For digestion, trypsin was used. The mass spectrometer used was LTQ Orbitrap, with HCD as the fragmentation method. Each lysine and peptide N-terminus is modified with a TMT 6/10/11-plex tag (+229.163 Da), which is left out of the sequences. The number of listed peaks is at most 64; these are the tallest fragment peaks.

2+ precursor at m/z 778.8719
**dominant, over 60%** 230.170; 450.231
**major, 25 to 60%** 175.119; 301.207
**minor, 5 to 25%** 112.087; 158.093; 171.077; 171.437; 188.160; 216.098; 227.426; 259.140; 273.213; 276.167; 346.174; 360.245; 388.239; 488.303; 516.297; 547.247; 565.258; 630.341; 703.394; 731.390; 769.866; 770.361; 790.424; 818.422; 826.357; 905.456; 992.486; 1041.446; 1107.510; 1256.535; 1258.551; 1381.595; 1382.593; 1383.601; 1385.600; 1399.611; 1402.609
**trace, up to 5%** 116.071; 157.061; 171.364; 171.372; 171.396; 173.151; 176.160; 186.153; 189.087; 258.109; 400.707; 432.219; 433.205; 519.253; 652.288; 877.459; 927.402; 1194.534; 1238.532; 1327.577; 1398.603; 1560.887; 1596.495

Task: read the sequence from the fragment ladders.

Neutral precursor mass: 1555.729 Da, from m/z 778.8719 at charge 2+.

Take water plus a proton (19.018) as the start and read the y series from the C-terminus:
y1 175.119: +156.101 = R
y2 276.167: +101.048 = T
y4 450.231: +174.064 = maybe A + C, or S + S; order not shown
y5 565.258: +115.027 = a mass that would fit D
y6 652.288: +87.030 = S
y8 826.357: +174.069 = a mass that would fit S + S
y9 927.402: +101.045 = T
y10 1041.446: +114.044 = N
y12 1256.535: +215.089 = maybe N + T, or Q + S; order not shown
The last y ion falls 300.20 short of MH+, which corresponds to A with the terminal +229.16

b series, N-terminal residue first, counted from a proton (1.007):
b1 301.207: +300.200 = A with the terminal +229.16
b2 388.239: +87.032 = S
b3 516.297: +128.058 = Q
b4 630.341: +114.044 = N
b5 731.390: +101.049 = T
b6 818.422: +87.032 = S
b7 905.456: +87.034 = S
b8 992.486: +87.030 = S
b9 1107.510: +115.024 = a mass that would fit D
b10 1194.534: +87.024 = S
(MH+ - H2O) less the final b ion: 344.19 = unidentified residues

Given the precursor mass, the b ion at 1194.534 and the y ion at 276.167 break bonds that are 87.04 apart: S

Partial sequence: ASQNTSSS[115.024 Da]SSTR.

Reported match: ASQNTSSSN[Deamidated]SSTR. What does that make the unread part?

N[Deamidated] accounts for the 115.024 gap (calc. 115.027).
The peptide's calculated mass is 1555.728 Da.

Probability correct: 99%
What each peak is: 112.087 R-NH3 immonium, 158.093 y1-NH3, 171.077 internal TS-H2O, 175.119 y1, 189.087 internal TS, 216.098 internal SQ, 230.170 tag ion, 259.140 y2-NH3, 273.213 a1, 276.167 y2, 301.207 b1, 346.174 y3-NH3, 360.245 a2, 388.239 b2, 432.219 y4-H2O, 433.205 y4-NH3, 450.231 y4, 488.303 a3, 516.297 b3, 547.247 y5-H2O, 565.258 y5, 630.341 b4, 652.288 y6, 703.394 a5, 731.390 b5, 769.866 p-H2O(2+), 770.361 p-NH3(2+), 790.424 a6, 818.422 b6, 826.357 y8, 877.459 a7, 905.456 b7, 927.402 y9, 992.486 b8, 1041.446 y10, 1107.510 b9, 1194.534 b10, 1238.532 y12-H2O, 1256.535 y12